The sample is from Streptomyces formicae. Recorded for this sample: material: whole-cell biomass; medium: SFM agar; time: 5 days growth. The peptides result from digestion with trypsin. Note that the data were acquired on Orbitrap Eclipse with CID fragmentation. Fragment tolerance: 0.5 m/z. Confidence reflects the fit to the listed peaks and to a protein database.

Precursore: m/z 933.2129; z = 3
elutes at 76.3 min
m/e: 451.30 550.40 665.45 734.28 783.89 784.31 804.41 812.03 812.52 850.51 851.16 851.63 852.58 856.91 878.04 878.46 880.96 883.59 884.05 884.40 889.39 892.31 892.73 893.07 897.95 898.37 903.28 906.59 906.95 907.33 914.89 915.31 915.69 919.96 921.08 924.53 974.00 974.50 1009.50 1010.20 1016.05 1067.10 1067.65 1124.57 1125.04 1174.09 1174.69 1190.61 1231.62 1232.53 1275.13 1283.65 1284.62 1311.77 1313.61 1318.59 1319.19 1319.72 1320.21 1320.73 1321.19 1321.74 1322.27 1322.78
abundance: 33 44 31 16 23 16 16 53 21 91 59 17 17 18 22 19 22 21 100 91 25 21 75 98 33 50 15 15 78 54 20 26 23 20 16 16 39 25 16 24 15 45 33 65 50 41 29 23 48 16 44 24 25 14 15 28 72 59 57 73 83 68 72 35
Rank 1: (+304.21)-NVSQAQALDVALK(+304.21)ADDVK(+304.21) (almost certain)
Error: +0.1 ppm
Share of listed intensity explained: 21%
Backbone bonds with an ion: 10 of 17
Protein match: Adenylate kinase (adk, A0A291QEC6)
Protein positions: 89-106
Fragment matches:
y1 451.30
y2 550.40
y3 665.45
y9++ 783.89
b5 804.41
y11++ 898.37
b13++ 974.00
b14++ 1009.50
b15++ 1067.10
b16++ 1124.57
b17++ 1174.09
y17++ 1190.61
b9 1231.62
b9 isotope 1232.53
y6 1283.65